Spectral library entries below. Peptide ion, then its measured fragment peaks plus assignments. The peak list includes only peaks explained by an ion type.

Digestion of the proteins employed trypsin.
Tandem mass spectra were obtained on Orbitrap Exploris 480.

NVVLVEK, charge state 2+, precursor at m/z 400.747
[129.102 148] y1-H2O
[130.086 78] y1-NH3
[147.113 177] y1
[186.124 966] a2
[214.119 215] b2
[258.145 191] y2-H2O
[276.156 279] y2
[312.228 95] int(VVL)
[342.202 48] int(LVE)
[375.224 411] y3
[488.308 609] y4
[587.376 999] y5
[686.445 87] y6
Chance of being right: 99%

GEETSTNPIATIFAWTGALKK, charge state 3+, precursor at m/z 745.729
[120.081 976] immonium F
[129.102 210] y1-H2O
[147.113 68] y1
[157.134 110] int(IA-CO)
[159.077 449] a2
[159.092 242] immonium W
[183.149 166] int(PI-CO)
[185.129 67] int(IA)
[187.071 611] b2
[211.144 105] int(PI)
[213.088 66] int(ET-H2O)
[216.098 69] int(TN)
[230.114 81] int(TGA)
[231.098 60] int(ET)
[282.182 92] int(PIA)
[316.114 85] b3
[325.187 62] int(NPI)
[396.222 52] int(NPIA)
[516.350 168] y5
[617.398 220] y6
[701.274 62] b7-H2O
[803.480 302] y7
[874.514 379] y8
[1021.584 999] y9
[1134.667 389] y10
[1235.714 610] y11
[1306.753 963] y12
[1419.843 132] y13
[1498.875 105] y14-H2O
[1516.896 938] y14
[1819.009 88] y17
Chance of being right: 99%

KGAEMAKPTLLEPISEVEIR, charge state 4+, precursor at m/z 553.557
[120.081 999] b3-H2O++
[175.119 114] y1
[288.203 179] y2
[417.245 180] y3
[516.314 122] y4
[645.357 70] y5
[716.374 45] b7
[732.388 415] y6
[999.564 32] a10
[1027.557 67] b10
[1112.650 47] a11
[1140.640 60] b11
[1241.692 81] a12
[1251.679 62] b12-H2O
[1269.692 301] b12
[1366.730 90] b13
Chance of being right: 99%

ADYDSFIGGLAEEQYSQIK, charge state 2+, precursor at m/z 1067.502
[120.081 34] immonium F
[136.076 124] immonium Y
[147.113 26] y1
[187.071 24] b2
[235.108 37] int(SF)
[251.103 26] int(YS)
[260.197 28] y2
[279.098 83] int(DY)
[332.124 56] b3-H2O
[348.119 35] int(YDS-H2O)
[350.135 61] b3
[366.130 51] int(YDS)
[371.227 18] y3-NH3
[388.256 25] y3
[394.124 45] int(DYD)
[403.161 43] int(EQY-H2O)
[421.172 33] int(EQY)
[463.218 22] int(DSFI)
[465.161 73] b4
[475.287 138] y4
[513.197 17] int(YDSF)
[534.183 46] b5-H2O
[552.193 65] b5
[638.350 113] y5
[671.267 41] a6
[681.250 97] b6-H2O
[699.261 117] b6
[766.409 77] y6
[794.336 20] b7-H2O
[812.344 22] b7
[895.452 110] y7
[926.385 21] b9
[1024.494 155] y8
[1095.531 300] y9
[1208.617 92] y10
[1265.636 258] y11
[1304.649 27] y12-H2O
[1305.640 56] y12-NH3
[1322.658 999] y12
[1435.742 369] y13
[1582.811 95] y14
[1669.840 44] y15
Chance of being right: 99%

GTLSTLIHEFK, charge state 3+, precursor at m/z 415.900
[110.071 585] immonium H
[120.081 999] immonium F
[129.102 544] y1-H2O
[130.086 200] y1-NH3
[141.066 125] b2-H2O
[147.113 337] y1
[159.076 283] b2
[161.092 161] int(ST-CO)
[173.128 276] int(LS-CO)
[187.144 420] int(TL-CO)
[189.087 116] int(ST)
[201.123 208] int(LS)
[215.139 412] int(TL)
[244.166 97] a3
[251.151 323] int(IH)
[254.150 126] b3-H2O
[267.109 261] int(HE)
[294.181 266] y2
[380.192 196] int(IHE)
[405.213 233] y3-H2O
[414.179 98] int(HEF)
[423.224 208] y3
[493.278 113] int(LIHE)
[560.282 893] y4
[673.366 942] y5
[786.451 802] y6
[869.488 130] y7-H2O
[887.500 474] y7
[956.520 110] y8-H2O
[974.529 793] y8
Chance of being right: 99%